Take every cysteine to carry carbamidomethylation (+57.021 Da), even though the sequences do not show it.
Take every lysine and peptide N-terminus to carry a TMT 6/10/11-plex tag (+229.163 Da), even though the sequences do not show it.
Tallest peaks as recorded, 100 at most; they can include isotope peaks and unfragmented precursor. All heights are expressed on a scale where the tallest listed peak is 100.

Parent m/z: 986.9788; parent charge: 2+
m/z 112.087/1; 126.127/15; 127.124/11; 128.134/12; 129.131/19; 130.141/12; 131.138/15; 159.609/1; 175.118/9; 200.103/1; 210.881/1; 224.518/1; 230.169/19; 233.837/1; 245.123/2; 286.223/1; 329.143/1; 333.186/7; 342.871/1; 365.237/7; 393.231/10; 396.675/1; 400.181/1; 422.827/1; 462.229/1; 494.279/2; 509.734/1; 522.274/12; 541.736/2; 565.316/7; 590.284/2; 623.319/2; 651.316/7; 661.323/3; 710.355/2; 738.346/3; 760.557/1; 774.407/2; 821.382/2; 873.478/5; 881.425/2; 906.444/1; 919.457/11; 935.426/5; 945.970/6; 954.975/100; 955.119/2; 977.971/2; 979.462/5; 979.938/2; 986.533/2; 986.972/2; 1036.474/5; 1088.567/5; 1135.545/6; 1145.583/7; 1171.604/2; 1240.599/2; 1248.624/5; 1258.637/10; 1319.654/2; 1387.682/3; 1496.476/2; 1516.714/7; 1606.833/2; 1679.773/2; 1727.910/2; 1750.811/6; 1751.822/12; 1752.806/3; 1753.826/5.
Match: YEESM[Oxidation]NTVLAQEASR
Assignment confidence: near certain
Other candidates: none found
PTMs: oxidation on M5; Theoretical neutral mass: 1971.9411 Da; Mass error: +1.0 ppm; Share of listed intensity explained: 78%; Bond coverage: 12 of 14
Peak annotations: prec-CH4SO^2+ = 954.975 | tag reporter = 129.131 | intact tag = 230.169 | tag reporter = 131.138 | tag reporter = 126.127 | tag reporter = 130.141 | tag reporter = 128.134 | b2 = 522.274 | tag reporter = 127.124 | y12-CH4SO = 1258.637 | b1 = 393.231 | y1 = 175.118 | b3 = 651.316 | y14-CH4SO = 1516.714 | a1 = 365.237 | y3 = 333.186 | b8-CH4SO = 1135.545 | y10 = 1088.567 | b7-CH4SO = 1036.474 | b6-CH4SO = 935.426 | y8 = 873.478 | b9-CH4SO = 1248.624 | y6 = 661.323 | y13-CH4SO = 1387.682 | b4 = 738.346 | a2 = 494.279 | y11-CH4SO = 1171.604 | b5-CH4SO = 821.382 | a4 = 710.355 | a3 = 623.319 | prec^2+ = 986.972 | y7 = 774.407 | b10-CH4SO = 1319.654 | y2-NH3 = 245.123 | y5 = 590.284 | prec-H2O^2+ = 977.971 | imm R-NH3 = 112.087 | internal AQE = 329.143 | internal AQEA = 400.181 | y4 = 462.229

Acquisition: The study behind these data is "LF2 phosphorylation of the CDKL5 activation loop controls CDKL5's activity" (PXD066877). Sample species: Chlamydomonas reinhardtii. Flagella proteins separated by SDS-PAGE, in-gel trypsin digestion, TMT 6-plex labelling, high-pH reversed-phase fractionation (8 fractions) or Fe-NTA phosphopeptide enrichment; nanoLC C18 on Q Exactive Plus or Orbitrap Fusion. The sample: method: TMT 6-plex, Q Exactive Plus. Peptides were produced with trypsin as the protease. These are HCD spectra.